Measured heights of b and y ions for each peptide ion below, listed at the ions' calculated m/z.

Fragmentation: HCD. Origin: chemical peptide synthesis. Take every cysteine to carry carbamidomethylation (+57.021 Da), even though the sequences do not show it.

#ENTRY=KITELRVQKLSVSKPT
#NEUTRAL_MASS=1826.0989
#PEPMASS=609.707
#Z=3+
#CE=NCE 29
# Product m/z, Intensity, assignment
120.066, 10, y1
217.118, 100, y2
242.186, 9, b2
266.160, 3, y5^2
343.234, 2, b3
345.213, 4, y3
432.245, 3, y4
548.846, 4, b9^2
605.388, 6, b10^2
618.346, 4, y6
648.904, 5, b11^2
678.422, 8, y12^2
698.438, 8, b12^2
731.430, 3, y7
741.954, 29, b13^2
742.943, 7, y13^2
793.467, 46, y14^2
806.001, 40, b14^2
850.009, 20, y15^2
968.589, 3, b8
1096.684, 2, b9
1209.768, 2, b10

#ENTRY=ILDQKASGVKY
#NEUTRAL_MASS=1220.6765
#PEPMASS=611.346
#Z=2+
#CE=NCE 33
# Product m/z, Intensity, assignment
182.081, 20, y1
227.175, 45, b2
310.176, 67, y2
342.202, 20, b3
376.719, 1, y7^2
409.245, 3, y3
440.748, 12, y8^2
466.266, 8, y4
470.261, 9, b4
498.261, 32, y9^2
520.809, 5, b10^2
553.298, 27, y5
554.803, 55, y10^2
598.356, 7, b5
624.335, 36, y6
752.430, 30, y7
756.425, 5, b7
813.446, 11, b8
880.489, 21, y8
912.515, 34, b9
995.516, 100, y9
1040.610, 2, b10
1108.600, 23, y10

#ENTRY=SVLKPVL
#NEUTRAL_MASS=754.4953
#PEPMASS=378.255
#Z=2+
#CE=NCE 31
# Product m/z, Intensity, assignment
132.102, 15, y1
187.108, 24, b2
231.170, 6, y2
285.205, 1, y5^2
300.192, 3, b3
328.223, 100, y3
334.739, 1, y6^2
428.287, 1, b4
456.318, 14, y4
525.340, 3, b5
569.402, 15, y5
624.408, 3, b6
668.471, 1, y6

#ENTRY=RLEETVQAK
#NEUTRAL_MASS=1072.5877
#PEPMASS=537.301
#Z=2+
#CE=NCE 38
# Product m/z, Intensity, assignment
147.113, 51, y1
218.150, 42, y2
346.208, 8, y3
399.235, 11, b3
528.278, 28, b4
629.325, 100, b5
728.394, 93, b6
856.452, 72, b7
927.489, 17, b8

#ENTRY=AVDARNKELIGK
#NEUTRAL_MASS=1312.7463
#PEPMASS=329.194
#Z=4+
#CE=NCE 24
# Product m/z, Intensity, assignment
147.113, 15, y1
171.113, 14, b2
204.134, 32, y2
317.218, 16, y3
343.545, 18, y9^3
381.888, 100, y10^3
414.910, 49, y11^3
430.302, 20, y4
479.296, 5, y8^2
514.814, 27, y9^2
559.345, 7, y5
572.328, 59, y10^2

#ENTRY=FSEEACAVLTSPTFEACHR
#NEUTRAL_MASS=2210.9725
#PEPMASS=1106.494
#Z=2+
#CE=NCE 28
# Product m/z, Intensity, assignment
175.119, 11, y1
312.178, 8, y2
493.193, 6, b4
543.246, 11, y4
564.230, 14, b5
672.288, 13, y5
795.298, 24, b7
894.366, 25, b8
1007.450, 11, b9
1017.457, 81, y8
1104.489, 87, y9
1205.537, 75, y10
1318.621, 100, y11
1417.689, 31, y12

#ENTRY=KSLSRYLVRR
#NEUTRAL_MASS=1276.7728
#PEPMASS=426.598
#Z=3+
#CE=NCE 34
# Product m/z, Intensity, assignment
166.114, 1, y2^2
175.119, 56, y1
215.648, 1, y3^2
216.134, 1, b2
286.679, 1, b5^2
329.218, 1, b3
331.220, 1, y2
353.722, 1, y5^2
368.211, 1, b6^2
416.250, 1, b4
424.753, 1, b7^2
430.288, 2, y3
431.772, 1, y6^2
474.287, 1, b8^2
475.288, 8, y7^2
531.830, 22, y8^2
552.338, 8, b9^2
575.346, 100, y9^2
706.436, 1, y5
848.499, 1, b7
947.567, 1, b8

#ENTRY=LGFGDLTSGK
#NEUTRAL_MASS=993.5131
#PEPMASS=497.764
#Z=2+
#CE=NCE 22
# Product m/z, Intensity, assignment
147.113, 2, y1
171.113, 42, b2
204.134, 4, y2
291.166, 8, y3
318.181, 14, b3
375.203, 4, b4
392.214, 10, y4
412.711, 92, y8^2
441.222, 7, y9^2
490.230, 6, b5
505.298, 11, y5
603.314, 2, b6
620.325, 14, y6
677.346, 72, y7
704.361, 2, b7
791.393, 1, b8
824.415, 72, y8
848.415, 1, b9
881.436, 100, y9

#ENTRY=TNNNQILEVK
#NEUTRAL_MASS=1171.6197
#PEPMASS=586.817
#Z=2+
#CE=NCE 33
# Product m/z, Intensity, assignment
147.113, 69, y1
216.098, 80, b2
246.181, 100, y2
330.141, 9, b3
365.229, 1, y6^2
375.224, 52, y3
422.250, 1, y7^2
444.184, 12, b4
479.272, 2, y8^2
488.308, 95, y4
536.293, 2, y9^2
572.242, 10, b5
601.392, 55, y5
685.326, 4, b6
729.451, 23, y6
798.410, 1, b7
843.493, 32, y7
927.453, 1, b8
957.536, 58, y8
1071.579, 5, y9

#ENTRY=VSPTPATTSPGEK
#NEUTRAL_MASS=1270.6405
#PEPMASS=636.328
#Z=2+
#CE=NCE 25
# Product m/z, Intensity, assignment
147.113, 1, y1
187.108, 8, b2
385.208, 10, b4
395.701, 1, y8^2
430.230, 2, y4
444.227, 34, y9^2
494.751, 3, y10^2
517.262, 2, y5
543.277, 100, y11^2
586.793, 17, y12^2
618.309, 4, y6
719.357, 3, y7
790.394, 2, y8
887.447, 41, y9
988.495, 3, y10
1085.547, 8, y11

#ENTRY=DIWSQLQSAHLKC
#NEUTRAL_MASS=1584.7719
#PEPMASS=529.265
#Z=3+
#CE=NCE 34
# Product m/z, Intensity, assignment
179.048, 98, y1
229.118, 71, b2
279.147, 10, y4^2
307.143, 85, y2
314.665, 3, y5^2
358.181, 15, y6^2
415.198, 11, b3
420.228, 37, y3
422.211, 18, y7^2
478.753, 41, y8^2
502.230, 5, b4
542.782, 27, y9^2
557.286, 39, y4
586.298, 100, y10^2
628.324, 20, y5
679.338, 60, y11^2
715.356, 59, y6
843.414, 36, y7
956.498, 46, y8
1084.557, 8, y9
1171.589, 12, y10